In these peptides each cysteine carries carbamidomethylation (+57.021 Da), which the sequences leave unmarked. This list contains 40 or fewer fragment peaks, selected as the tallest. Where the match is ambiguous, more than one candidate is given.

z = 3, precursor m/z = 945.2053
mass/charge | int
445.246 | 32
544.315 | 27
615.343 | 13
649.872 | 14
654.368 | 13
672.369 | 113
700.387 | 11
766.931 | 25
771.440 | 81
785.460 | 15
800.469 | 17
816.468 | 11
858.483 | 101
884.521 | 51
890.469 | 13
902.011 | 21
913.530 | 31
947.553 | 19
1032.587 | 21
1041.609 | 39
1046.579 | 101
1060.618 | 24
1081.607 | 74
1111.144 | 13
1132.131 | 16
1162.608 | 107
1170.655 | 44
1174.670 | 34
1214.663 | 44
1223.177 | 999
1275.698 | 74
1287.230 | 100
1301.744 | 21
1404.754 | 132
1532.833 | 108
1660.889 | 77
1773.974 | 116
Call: FLKPSVAGFLLQKELDYLVGAVSNPK
Certainty: 99%
Modified residues: none; Calculated monoisotopic mass: 2832.5790 Da; Intensity explained: 86%; Bonds covered: 16 of 25; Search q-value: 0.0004; Measured neutral mass: 2832.594 Da; Residues the ladder does not order: F1-L2, P4-G8, D16-Y17, S23-K26
Ion assignments: 1223.18 -> y23²⁺ | 1404.75 -> y13 | 1773.97 -> y16 | 672.37 -> y7 | 1532.83 -> y14 | 1162.61 -> y11 | 858.48 -> y24³⁺ | 1287.23 -> y24²⁺ | 771.44 -> y8 | 1660.89 -> y15 | 1081.61 -> b19²⁺ | 1275.70 -> y12 | 884.52 -> y9 | 1214.66 -> y23-NH3²⁺ | 445.25 -> y4 | 544.32 -> y5 | 766.93 -> y14²⁺ | 1060.62 -> b10 | 1301.74 -> b12 | 947.55 -> b9 | 800.47 -> b8 | 654.37 -> y7-H2O | 615.34 -> y6

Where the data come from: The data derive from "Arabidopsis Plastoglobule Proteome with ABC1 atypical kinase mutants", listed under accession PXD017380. The material is from Arabidopsis thaliana. Sample details: strain: Col-0; time: 2.5 weeks growth; medium: soil, 16 hour photoperiod. The peptides result from digestion with trypsin. Instrument of acquisition: Q Exactive.